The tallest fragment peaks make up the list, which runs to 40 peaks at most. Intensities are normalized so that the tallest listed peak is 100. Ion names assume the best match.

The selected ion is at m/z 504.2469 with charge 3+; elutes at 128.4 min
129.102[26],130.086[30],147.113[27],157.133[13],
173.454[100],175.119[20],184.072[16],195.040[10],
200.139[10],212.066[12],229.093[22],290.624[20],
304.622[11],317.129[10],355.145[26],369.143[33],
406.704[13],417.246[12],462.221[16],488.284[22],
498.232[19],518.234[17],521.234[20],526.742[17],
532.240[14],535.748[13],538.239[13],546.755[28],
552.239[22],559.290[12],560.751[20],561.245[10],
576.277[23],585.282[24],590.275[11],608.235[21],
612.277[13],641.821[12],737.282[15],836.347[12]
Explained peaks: 147.113 -> y1, 535.748 -> y9++, 585.282 -> y10++, 641.821 -> y11++, 229.093 -> b2, 608.235 -> b5, 737.282 -> b6, 836.347 -> b7, 129.102 -> y1-H2O, 130.086 -> y1-NH3, 559.290 -> y5-NH3, 526.742 -> y9-H2O++, 576.277 -> y10-H2O++, 212.066 -> b2-NH3, 317.129 -> int. QGM
Sequences that fit:
#1 NNIVEEVVQGMIK and a calcium ion in place of two protons (+37.947 Da), position not fixed by the fragments: 90%

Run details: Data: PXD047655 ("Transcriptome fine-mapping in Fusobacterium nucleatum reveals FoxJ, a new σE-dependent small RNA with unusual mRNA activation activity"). The sample under study is from Fusobacterium nucleatum subsp. nucleatum ATCC 23726. Recorded for this sample: strain: ATCC 23726; material: cells; genome: NZ_CP028109.1. The proteins had been digested by trypsin. How were the spectra acquired? On Orbitrap Fusion, using HCD.